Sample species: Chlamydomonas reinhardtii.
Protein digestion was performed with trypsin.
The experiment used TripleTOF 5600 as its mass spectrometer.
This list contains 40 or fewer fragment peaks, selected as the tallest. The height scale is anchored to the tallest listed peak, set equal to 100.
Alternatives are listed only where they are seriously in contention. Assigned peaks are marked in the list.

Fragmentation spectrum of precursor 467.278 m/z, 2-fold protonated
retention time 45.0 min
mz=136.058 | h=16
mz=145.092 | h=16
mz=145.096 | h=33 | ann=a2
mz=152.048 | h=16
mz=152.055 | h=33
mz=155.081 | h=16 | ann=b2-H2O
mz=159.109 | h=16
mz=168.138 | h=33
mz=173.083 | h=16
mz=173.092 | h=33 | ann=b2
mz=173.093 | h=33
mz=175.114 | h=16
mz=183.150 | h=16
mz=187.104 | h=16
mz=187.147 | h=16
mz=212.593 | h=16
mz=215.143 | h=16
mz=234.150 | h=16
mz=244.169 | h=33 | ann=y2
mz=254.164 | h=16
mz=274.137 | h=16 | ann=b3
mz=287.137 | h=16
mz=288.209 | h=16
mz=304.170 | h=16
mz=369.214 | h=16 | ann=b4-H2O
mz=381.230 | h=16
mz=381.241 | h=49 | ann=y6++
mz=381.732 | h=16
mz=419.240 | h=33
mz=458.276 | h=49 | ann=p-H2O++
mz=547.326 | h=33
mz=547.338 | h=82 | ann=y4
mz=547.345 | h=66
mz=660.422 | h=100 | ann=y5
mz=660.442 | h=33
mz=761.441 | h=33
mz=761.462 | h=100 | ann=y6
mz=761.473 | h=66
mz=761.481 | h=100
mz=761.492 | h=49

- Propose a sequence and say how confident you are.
  1. TATLFRPK: strong, 95%

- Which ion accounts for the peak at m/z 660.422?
  mz=660.422; ion=y5; description=the last 5 residues (LFRPK), charge 1+

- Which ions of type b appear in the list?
  b2 and b3.

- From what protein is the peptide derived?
  Serine hydroxymethyltransferase (CHLRE_09g411900v5, A8J4R9), residues 210 to 217.

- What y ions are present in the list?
  y2, y4, y5 and y6.